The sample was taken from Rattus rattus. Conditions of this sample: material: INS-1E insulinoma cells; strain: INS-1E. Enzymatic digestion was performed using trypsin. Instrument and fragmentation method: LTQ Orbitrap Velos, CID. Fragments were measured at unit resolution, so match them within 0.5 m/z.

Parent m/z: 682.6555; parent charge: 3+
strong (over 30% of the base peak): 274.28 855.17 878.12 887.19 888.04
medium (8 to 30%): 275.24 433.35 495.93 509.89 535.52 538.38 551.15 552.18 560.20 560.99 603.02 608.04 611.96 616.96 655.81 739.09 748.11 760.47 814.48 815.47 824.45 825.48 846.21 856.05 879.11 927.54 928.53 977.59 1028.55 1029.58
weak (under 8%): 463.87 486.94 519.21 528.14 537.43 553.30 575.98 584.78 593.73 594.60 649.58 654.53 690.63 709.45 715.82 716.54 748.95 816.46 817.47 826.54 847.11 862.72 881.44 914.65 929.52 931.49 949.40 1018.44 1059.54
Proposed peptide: [iTRAQ8plex]-QM[Oxidation]EDGHTLFDYDVR
ID confidence: near certain
Mods: an iTRAQ 8-plex tag on the N-terminus and oxidation on M2 | Precursor mass error: -1.0 ppm | Intensity explained: 55% | Bond coverage: 10 of 13 | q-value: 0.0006 | Source protein: E3 ubiquitin-protein ligase UHRF1 (Uhrf1, Q7TPK1) | Residues: 51-64 | Observed mass: 2044.945 Da | Stretches of unproven order: M2-E3, Y11-D12, V13-R14
Fragment assignments:
274.28 → y_2
814.48 → y_6
927.54 → y_7
1028.55 → y_8
611.96 → y_10^2
433.35 → b_1
709.45 → b_3
824.45 → b_4
881.44 → b_5
1018.44 → b_6
509.89 → b_6^2
560.20 → b_7^2
616.96 → b_8^2
690.63 → b_9^2
748.11 → b_10^2
887.19 → b_12^2
603.02 → y_10-H2O^2
608.04 → b_8-H2O^2
739.09 → b_10-H2O^2
878.12 → b_12-H2O^2
815.47 → y_6 13C
825.48 → b_4 13C
928.53 → y_7 13C
1029.58 → y_8 13C